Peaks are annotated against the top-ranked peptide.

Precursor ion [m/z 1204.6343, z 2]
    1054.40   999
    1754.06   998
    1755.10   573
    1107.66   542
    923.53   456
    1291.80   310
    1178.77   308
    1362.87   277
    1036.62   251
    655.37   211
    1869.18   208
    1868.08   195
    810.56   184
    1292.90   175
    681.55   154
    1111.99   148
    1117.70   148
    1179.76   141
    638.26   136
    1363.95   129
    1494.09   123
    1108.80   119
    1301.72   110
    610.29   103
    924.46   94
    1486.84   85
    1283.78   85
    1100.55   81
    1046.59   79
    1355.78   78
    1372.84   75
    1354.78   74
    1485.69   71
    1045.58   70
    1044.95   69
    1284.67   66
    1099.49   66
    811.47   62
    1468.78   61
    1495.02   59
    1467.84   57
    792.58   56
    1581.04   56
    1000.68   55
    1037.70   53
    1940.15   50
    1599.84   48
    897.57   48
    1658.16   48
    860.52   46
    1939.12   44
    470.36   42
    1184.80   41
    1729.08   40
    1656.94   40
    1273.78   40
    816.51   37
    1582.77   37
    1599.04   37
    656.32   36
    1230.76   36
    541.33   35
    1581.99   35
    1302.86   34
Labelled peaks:
1054.40,y21^2+
1754.06,y17
1755.10,y17 13C
1107.66,y11
923.53,y9
1291.80,y13
1178.77,y12
1362.87,y14
1036.62,y10
655.37,b7
1869.18,y18 13C
1868.08,y18
810.56,y8
1292.90,y13 13C
681.55,y7
1111.99,y22^2+
1117.70,b11
1179.76,y12 13C
638.26,b7-NH3
1363.95,y14 13C
1494.09,y15
1108.80,y11 13C
1301.72,b13
610.29,y6
924.46,y9 13C
1283.78,b13-H2O
1100.55,b11-NH3
1046.59,b10
1355.78,b14-NH3
1372.84,b14
1354.78,b14-H2O
1485.69,b15
1099.49,b11-H2O
811.47,y8 13C
1468.78,b15-NH3
1495.02,y15 13C
1467.84,b15-H2O
792.58,y8-H2O
1581.04,b16-H2O
1037.70,y10 13C
1940.15,y19 13C
897.57,b9-H2O
1939.12,y19
470.36,b5
1656.94,y16
1599.04,b16
656.32,b7 13C
1230.76,b12
541.33,b6
1302.86,b13 13C
Proposed sequence: SVDPAANPYMALAAILEAGLDGIK(+8.01)
Confidence in the match: 99%
Competing matches: n/a
Calculated monoisotopic mass: 2407.2548 Da; Matched intensity: 92%; Backbone bonds with an ion: 16 of 23

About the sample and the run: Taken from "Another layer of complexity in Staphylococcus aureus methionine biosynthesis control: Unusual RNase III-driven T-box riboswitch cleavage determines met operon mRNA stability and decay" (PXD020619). Sample from Staphylococcus aureus subsp. aureus str. Newman. Conditions of this sample: strain: Newman; material: cells; medium: chemically defined medium without methionine; treatment: methionine addition after methionine deprivation; dose: 10 mM methionine. Proteolysis was carried out with trypsin. Expect fragment mass errors of up to 0.5 m/z.